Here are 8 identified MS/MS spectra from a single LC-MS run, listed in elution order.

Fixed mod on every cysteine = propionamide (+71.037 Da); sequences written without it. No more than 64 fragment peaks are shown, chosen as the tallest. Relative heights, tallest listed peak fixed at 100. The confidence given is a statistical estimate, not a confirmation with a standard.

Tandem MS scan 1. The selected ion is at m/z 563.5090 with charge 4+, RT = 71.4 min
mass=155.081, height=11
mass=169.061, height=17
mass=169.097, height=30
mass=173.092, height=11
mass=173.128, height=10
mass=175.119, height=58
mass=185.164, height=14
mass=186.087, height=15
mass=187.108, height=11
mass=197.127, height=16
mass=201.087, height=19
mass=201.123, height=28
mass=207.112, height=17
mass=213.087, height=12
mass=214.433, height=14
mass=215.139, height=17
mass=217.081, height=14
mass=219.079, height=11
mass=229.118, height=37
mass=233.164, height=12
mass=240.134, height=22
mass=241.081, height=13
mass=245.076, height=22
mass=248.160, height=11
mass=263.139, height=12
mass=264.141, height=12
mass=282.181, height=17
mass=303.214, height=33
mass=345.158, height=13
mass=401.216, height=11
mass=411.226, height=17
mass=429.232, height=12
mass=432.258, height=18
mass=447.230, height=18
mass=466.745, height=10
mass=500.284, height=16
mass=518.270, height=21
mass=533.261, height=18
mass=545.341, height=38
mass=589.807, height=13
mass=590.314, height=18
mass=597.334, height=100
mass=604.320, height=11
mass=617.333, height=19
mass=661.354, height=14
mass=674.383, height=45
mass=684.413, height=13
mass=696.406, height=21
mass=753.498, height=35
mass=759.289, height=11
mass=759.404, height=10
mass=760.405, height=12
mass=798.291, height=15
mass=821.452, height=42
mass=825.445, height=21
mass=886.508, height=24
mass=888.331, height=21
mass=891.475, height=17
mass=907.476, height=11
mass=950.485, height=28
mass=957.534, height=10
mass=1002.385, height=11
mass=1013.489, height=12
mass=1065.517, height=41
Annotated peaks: 175.12 = y1 +R, 303.21 = y2 +K, 432.26 = y3 +E, 545.34 = y4 +L, 674.38 = y5 +E, 821.45 = y6 +F, 411.23 = y6++, 1065.52 = y8 +DE, 533.26 = y8++, 589.81 = y9++ +L, 186.09 = b2 +AN, 466.75 = y7-H2O++, 169.06 = b2-NH3, 590.31 = y9++ iso1
What it could be: {"ANGDRDGEEELDEFELEKR": 0.99}
Modified residues: none
Calculated monoisotopic mass: 2250.0036 Da

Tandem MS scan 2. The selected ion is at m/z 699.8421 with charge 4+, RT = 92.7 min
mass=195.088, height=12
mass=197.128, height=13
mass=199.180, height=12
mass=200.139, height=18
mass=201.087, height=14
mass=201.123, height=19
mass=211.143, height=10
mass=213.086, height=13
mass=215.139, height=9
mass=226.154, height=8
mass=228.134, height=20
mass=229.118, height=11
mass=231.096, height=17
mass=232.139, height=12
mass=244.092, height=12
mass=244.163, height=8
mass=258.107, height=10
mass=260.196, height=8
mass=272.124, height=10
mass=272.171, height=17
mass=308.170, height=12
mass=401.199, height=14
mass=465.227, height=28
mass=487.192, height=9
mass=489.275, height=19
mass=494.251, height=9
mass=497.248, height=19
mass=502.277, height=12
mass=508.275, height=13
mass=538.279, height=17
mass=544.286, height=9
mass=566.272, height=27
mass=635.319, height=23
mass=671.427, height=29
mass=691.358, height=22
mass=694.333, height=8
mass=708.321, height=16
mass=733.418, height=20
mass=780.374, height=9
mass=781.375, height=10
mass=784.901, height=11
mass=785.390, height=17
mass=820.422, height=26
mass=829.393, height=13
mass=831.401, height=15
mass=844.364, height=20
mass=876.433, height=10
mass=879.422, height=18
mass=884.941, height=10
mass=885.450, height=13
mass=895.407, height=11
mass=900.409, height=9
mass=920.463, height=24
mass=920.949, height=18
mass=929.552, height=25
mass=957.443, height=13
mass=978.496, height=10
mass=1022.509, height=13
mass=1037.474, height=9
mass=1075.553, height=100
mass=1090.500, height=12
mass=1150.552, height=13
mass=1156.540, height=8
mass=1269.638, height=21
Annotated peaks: 232.14 = y2 +GR, 489.28 = y4 +KE, 879.42 = y7 +FQD, 978.50 = y8 +V, 1075.55 = y9 +P, 538.28 = y9++, 1269.64 = y11 +GH, 635.32 = y11++, 784.90 = y13++ +WL, 820.42 = y14++ +A, 884.94 = y15++ +E, 920.46 = y16++ +A, 487.19 = b5, 844.36 = b9, 957.44 = b10 +I, 876.43 = y15-NH3++, 272.12 = int AEA, 308.17 = int LGH, 494.25 = int WLGH, 885.45 = y15++ iso1
What it could be: {"AGPM[Oxidation]NKGDGIAEAWLGHPVFQDKEGR": 0.90}
Modified residues: oxidation on M4
Calculated monoisotopic mass: 2795.3449 Da

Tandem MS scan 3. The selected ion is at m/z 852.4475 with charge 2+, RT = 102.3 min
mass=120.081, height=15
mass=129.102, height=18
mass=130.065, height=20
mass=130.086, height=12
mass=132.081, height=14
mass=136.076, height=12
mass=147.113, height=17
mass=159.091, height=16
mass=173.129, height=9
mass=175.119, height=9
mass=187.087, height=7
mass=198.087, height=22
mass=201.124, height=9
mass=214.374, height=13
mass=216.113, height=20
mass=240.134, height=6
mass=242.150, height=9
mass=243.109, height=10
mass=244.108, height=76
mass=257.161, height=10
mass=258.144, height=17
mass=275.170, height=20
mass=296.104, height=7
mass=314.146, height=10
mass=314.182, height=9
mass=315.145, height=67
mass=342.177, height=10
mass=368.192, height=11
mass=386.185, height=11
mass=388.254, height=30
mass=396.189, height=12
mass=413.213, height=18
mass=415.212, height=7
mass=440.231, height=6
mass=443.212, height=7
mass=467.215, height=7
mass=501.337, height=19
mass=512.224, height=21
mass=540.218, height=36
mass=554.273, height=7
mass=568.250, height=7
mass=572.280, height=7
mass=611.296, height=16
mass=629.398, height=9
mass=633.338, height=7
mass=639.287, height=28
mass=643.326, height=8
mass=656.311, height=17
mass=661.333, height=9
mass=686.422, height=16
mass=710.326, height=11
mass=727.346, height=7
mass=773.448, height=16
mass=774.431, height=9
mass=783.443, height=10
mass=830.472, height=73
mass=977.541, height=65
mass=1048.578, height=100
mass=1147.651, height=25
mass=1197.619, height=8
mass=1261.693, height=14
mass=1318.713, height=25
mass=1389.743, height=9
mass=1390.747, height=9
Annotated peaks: 147.11 = y1 +K, 275.17 = y2 +Q, 388.25 = y3 +L, 501.34 = y4 +L, 629.40 = y6 +GA, 686.42 = y7 +G, 773.45 = y8 +S, 830.47 = y9 +G, 977.54 = y10 +F, 1048.58 = y11 +A, 1147.65 = y12 +V, 1261.69 = y13 +N, 1318.71 = y14 +G, 1389.74 = y15 +A, 244.11 = b2 +GW, 315.15 = b3 +A, 386.19 = b4 +A, 443.21 = b5 +G, 656.31 = b7 +NV, 727.35 = b8 +A, 129.10 = y1-H2O, 130.09 = y1-NH3, 257.16 = y2-H2O, 258.14 = y2-NH3, 540.22 = b6-NH3, 639.29 = b7-NH3, 710.33 = b8-NH3, 216.11 = a2, 242.15 = int LQ, 243.11 = int AGN, 314.15 = int AAGN, 342.18 = int AGNV, 120.08 = immonium F, 159.09 = immonium W, 1390.75 = y15 iso1
What it could be: {"GWAAGNVAFGSGGALLQK": 0.99}
Modified residues: none
Calculated monoisotopic mass: 1702.8791 Da

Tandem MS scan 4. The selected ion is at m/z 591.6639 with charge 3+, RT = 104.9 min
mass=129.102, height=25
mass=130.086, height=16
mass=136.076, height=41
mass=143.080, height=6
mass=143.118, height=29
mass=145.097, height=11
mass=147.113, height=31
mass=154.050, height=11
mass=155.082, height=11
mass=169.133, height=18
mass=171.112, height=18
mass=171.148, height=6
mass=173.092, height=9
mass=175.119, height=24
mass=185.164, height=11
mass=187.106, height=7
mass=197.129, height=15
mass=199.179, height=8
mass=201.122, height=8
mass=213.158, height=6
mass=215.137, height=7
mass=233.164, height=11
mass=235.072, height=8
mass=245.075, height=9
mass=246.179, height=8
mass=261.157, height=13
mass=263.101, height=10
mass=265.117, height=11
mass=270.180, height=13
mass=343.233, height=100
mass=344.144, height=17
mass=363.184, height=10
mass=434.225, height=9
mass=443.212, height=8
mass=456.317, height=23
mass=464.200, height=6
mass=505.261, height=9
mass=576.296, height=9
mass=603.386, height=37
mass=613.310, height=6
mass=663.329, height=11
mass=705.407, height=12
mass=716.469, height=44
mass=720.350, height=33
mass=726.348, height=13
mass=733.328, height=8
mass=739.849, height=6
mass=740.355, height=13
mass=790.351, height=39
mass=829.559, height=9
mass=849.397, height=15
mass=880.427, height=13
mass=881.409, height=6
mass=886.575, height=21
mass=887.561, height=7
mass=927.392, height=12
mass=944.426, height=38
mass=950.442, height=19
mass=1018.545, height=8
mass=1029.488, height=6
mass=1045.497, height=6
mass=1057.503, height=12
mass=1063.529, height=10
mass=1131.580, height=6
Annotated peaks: 147.11 = y1 +K, 246.18 = y2 +V, 343.23 = y3 +P, 456.32 = y4 +L, 603.39 = y5 +F, 716.47 = y6 +L, 829.56 = y7 +I, 886.58 = y8 +G, 235.07 = b2 +SM[Oxidation], 733.33 = b6, 790.35 = b7 +G, 944.43 = b9 +PG, 1057.50 = b10 +I, 129.10 = y1-H2O, 130.09 = y1-NH3, 726.35 = b7-CH4SO, 880.43 = b9-CH4SO, 927.39 = b9-NH3, 464.20 = b9-NH3++, 143.12 = int GI-CO, 155.08 = int GP, 169.13 = int PV-CO, 171.11 = int GI, 197.13 = int PV
What it could be: {"SM[Oxidation]IRDNGPGILFLPVK": 0.99}
Modified residues: oxidation on M2
Calculated monoisotopic mass: 1771.9655 Da

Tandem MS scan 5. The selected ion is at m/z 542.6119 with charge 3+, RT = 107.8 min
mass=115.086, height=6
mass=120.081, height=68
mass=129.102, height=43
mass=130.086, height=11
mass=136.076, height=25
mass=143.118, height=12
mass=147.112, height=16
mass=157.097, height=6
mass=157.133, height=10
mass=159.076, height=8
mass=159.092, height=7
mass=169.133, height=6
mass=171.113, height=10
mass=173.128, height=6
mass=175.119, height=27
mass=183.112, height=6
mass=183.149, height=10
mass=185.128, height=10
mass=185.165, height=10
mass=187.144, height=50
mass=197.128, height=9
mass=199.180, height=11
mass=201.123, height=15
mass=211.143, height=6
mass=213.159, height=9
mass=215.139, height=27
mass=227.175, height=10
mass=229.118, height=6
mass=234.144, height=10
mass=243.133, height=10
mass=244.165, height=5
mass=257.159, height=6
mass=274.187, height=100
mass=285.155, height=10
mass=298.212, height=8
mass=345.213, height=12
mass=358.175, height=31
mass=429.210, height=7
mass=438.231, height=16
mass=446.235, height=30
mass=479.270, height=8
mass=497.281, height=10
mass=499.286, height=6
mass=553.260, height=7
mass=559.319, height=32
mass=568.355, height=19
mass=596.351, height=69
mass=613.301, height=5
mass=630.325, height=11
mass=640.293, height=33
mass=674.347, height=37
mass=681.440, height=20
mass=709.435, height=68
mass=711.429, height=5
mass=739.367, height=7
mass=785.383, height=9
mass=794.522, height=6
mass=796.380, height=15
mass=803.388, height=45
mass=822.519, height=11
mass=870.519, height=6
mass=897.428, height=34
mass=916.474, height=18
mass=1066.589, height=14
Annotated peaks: 147.11 = y1 +K, 234.14 = y2 +S, 438.23 = y4 +GF, 553.26 = y5 +D, 640.29 = y6 +S, 796.38 = y8 +GV, 897.43 = y9 +T, 215.14 = b2 +TL, 499.29 = b5 +VAN, 630.33 = b6 +M, 129.10 = y1-H2O, 130.09 = y1-NH3, 197.13 = b2-H2O, 613.30 = b6-NH3, 187.14 = a2, 285.16 = int VAN, 120.08 = immonium F
What it could be: {"TLVANMVTGVSDGFSK": 0.99}
Modified residues: none
Calculated monoisotopic mass: 1624.8131 Da

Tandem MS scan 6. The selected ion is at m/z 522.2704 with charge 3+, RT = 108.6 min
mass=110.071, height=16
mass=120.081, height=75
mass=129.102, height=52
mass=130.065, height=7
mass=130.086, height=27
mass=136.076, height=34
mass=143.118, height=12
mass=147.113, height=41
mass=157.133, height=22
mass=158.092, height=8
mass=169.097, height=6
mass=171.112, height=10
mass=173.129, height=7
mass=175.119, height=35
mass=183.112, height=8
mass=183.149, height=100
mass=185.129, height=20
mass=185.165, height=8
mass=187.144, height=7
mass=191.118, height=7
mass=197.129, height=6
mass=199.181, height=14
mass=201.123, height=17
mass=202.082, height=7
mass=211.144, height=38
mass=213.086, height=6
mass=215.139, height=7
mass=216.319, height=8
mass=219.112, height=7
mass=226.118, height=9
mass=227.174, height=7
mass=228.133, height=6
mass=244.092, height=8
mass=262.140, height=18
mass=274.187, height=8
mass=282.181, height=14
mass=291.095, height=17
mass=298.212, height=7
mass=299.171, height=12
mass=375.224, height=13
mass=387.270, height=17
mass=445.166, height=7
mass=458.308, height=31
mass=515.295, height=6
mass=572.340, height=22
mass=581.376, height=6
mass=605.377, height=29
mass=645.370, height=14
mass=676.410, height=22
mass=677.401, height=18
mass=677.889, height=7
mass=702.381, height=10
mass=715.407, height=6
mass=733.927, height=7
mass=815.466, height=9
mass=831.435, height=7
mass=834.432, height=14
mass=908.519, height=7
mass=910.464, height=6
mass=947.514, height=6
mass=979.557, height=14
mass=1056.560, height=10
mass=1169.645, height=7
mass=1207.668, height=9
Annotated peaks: 175.12 = y1 +R, 274.19 = y2 +V, 387.27 = y3 +L, 458.31 = y4 +A, 605.38 = y5 +F, 676.41 = y6 +A, 202.08 = b2 +SN, 445.17 = b4 +DQ, 158.09 = y1-NH3, 120.08 = immonium F
What it could be: {"SNDQITTEAFALVR": 0.99}
Modified residues: none
Calculated monoisotopic mass: 1563.7893 Da

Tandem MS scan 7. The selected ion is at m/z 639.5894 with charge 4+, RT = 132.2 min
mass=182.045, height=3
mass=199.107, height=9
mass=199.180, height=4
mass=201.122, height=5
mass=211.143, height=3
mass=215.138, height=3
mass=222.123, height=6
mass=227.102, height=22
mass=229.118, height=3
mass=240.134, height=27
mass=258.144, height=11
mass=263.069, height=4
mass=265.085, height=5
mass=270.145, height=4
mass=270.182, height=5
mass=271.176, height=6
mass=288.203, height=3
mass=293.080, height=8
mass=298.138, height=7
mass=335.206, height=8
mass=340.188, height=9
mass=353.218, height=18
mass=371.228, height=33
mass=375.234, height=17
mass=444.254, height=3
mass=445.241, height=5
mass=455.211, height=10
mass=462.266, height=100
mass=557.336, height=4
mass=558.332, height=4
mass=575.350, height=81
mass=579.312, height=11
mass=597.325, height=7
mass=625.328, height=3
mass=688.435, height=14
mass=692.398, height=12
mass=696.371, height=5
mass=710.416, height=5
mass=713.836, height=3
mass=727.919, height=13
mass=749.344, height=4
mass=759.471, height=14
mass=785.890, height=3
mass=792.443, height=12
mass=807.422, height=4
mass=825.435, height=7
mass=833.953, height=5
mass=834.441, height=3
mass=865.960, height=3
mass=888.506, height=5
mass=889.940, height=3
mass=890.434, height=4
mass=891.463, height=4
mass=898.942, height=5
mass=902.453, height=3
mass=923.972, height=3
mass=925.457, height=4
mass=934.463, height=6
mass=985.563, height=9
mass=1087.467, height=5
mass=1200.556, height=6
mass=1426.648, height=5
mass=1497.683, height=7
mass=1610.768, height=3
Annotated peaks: 288.20 = y2 +LR, 375.23 = y3 +S, 462.27 = y4 +S, 575.35 = y5 +L, 688.44 = y6 +L, 759.47 = y7 +A, 888.51 = y8 +E, 985.56 = y9 +P, 692.40 = y12++ +ERL, 727.92 = y13++ +A, 792.44 = y14++ +E, 865.96 = y15++ +M[Oxidation], 258.14 = b2 +EK, 371.23 = b3 +L, 597.33 = b5 +PE, 710.42 = b6 +I, 825.44 = b7 +D, 785.89 = b13++, 898.94 = b15++ +PE, 934.46 = b16++ +A, 271.18 = y2-NH3, 444.25 = y4-H2O, 445.24 = y4-NH3, 557.34 = y5-H2O, 833.95 = y15-CH4SO++, 240.13 = b2-H2O, 353.22 = b3-H2O, 579.31 = b5-H2O, 807.42 = b7-H2O, 889.94 = b15-H2O++, 890.43 = b15-NH3++, 925.46 = b16-H2O++, 199.11 = int PE-CO, 201.12 = int LS, 211.14 = int LP, 227.10 = int PE, 229.12 = int ID, 263.07 = int DM[Oxidation], 298.14 = int PEA, 340.19 = int LPE, 455.21 = int PEID
What it could be: {"EKLPEIDM[Oxidation]EAERLPEALLSSLR": 0.99}
Modified residues: oxidation on M8
Calculated monoisotopic mass: 2554.3313 Da

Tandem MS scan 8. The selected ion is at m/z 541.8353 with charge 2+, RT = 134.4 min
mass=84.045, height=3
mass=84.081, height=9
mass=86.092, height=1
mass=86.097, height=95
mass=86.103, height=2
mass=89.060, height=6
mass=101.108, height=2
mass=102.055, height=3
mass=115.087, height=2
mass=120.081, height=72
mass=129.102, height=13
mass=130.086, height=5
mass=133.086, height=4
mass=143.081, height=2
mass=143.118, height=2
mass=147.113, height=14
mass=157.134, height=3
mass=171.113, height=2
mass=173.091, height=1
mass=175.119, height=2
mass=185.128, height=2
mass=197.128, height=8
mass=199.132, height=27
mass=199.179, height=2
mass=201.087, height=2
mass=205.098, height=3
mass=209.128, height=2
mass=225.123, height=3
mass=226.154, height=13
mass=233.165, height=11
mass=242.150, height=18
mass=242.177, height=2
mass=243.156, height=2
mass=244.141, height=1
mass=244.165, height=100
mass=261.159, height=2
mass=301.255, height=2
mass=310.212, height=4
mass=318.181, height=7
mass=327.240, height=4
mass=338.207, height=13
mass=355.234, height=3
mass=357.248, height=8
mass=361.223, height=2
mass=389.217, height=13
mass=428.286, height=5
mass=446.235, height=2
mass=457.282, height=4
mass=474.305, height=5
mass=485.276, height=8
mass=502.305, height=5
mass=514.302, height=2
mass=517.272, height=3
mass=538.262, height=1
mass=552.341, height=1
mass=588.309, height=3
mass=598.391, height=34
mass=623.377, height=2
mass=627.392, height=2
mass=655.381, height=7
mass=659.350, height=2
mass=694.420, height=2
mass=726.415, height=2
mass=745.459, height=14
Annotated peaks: 147.11 = y1 +K, 244.17 = y2 +P, 357.25 = y3 +I, 428.29 = y4 +A, 598.39 = y6 +GL, 745.46 = y7 +F, 225.12 = b2 +[Gln->pyro-Glu]-QL, 338.21 = b3 +L, 485.28 = b4 +F, 655.38 = b6 +GL, 726.42 = b7 +A, 129.10 = y1-H2O, 130.09 = y1-NH3, 226.15 = y2-H2O, 84.05 = a1, 197.13 = a2, 310.21 = a3, 457.28 = a4, 143.12 = int GL-CO, 157.13 = int LA-CO, 171.11 = int GL, 185.13 = int LA, 205.10 = int FG, 233.17 = int LF-CO, 242.15 = int GLA, 261.16 = int LF, 318.18 = int LFG, 355.23 = int GLAI, 389.22 = int FGLA, 84.08 = immonium K-NH3, 86.10 = immonium L/I, 101.11 = immonium K, 120.08 = immonium F
What it could be: {"[Gln->pyro-Glu]-QLLFGLAIPK": 0.99}
Modified residues: cyclisation to pyroglutamate on the N-terminus
Calculated monoisotopic mass: 1081.6536 Da

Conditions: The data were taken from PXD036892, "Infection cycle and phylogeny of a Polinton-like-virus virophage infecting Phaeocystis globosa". The study isolates and characterises a virophage (PgVV-14T) that co-infects the alga Phaeocystis globosa together with the giant virus PgV-14T. Proteomics was done on purified viral particles, a virophage-only lysate, and infected versus control cells at early, middle and late infection (4, 6 and 8 h). Sample details: method: Q Exactive HF. enzyme=trypsin. Fragmented by HCD.